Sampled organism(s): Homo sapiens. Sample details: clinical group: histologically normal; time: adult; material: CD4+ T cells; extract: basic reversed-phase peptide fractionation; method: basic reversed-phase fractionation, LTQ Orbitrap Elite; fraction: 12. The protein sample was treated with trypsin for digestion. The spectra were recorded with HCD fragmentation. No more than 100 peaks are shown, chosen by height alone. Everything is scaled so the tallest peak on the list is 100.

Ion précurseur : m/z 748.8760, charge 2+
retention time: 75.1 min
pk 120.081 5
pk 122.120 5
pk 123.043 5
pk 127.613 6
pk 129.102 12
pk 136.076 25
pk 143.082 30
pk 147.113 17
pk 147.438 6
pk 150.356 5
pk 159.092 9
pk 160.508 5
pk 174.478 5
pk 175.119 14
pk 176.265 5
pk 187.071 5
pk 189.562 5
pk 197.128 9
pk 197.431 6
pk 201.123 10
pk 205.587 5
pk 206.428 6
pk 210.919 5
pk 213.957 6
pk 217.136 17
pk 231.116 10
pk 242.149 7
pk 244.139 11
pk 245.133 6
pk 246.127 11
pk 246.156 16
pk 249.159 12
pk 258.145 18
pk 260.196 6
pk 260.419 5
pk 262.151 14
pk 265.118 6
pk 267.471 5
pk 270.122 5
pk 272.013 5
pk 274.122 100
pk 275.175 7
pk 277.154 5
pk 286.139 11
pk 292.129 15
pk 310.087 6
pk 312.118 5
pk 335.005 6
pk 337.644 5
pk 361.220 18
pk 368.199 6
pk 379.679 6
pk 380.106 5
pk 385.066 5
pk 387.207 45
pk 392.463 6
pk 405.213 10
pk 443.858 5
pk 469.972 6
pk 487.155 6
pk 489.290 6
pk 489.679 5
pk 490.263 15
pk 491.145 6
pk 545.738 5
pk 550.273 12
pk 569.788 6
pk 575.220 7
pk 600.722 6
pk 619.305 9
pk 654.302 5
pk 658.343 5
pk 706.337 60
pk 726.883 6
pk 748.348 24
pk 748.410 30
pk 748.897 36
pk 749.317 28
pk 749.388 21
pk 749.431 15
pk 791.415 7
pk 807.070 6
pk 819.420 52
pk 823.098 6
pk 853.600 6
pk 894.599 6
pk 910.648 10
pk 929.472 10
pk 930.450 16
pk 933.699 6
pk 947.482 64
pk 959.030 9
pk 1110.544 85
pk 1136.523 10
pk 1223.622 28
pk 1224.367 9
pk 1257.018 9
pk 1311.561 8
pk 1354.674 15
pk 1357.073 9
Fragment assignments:
m/z 274.122: b2+
m/z 1110.544: y9+
m/z 947.482: y8+
m/z 706.337: y6+
m/z 819.420: y7+
m/z 387.207: b3+
m/z 143.082: b1+
m/z 1223.622: y10+
m/z 136.076: imm. Y
m/z 361.220: y3+
m/z 217.136: internal ML-CO
m/z 930.450: y8-NH3+
m/z 292.129: internal YQ
m/z 490.263: y4+
m/z 1354.674: y11+
m/z 262.151: y2+
m/z 175.119: y1+
m/z 550.273: b4+
m/z 249.159: internal LY-CO
m/z 246.127: a2+
m/z 244.139: y2-H2O+
m/z 405.213: internal LYQ
m/z 929.472: y8-H2O+
m/z 201.123: internal IS
m/z 1136.523: b9+
m/z 619.305: y5+
m/z 791.415: b6+
m/z 242.149: internal QI
m/z 245.133: internal ML
m/z 277.154: internal LY
Candidates: {"[+43.0058]-VMLYQISEEVSR": "99%"}
Mods: carbamylation on the N-terminus; Chemical formula: C64H105N17O22S; Calculated monoisotopic mass: 1495.7341 Da; Precursor error: +2.2 ppm; Share of listed intensity explained: 55%; Bonds covered: 11 of 11; Source protein: Caspase-8 (CASP8, Q14790); Location: 103-114; Protein's organism: Homo sapiens; Measured neutral mass: 1495.737 Da; Residues whose order the peaks leave open: none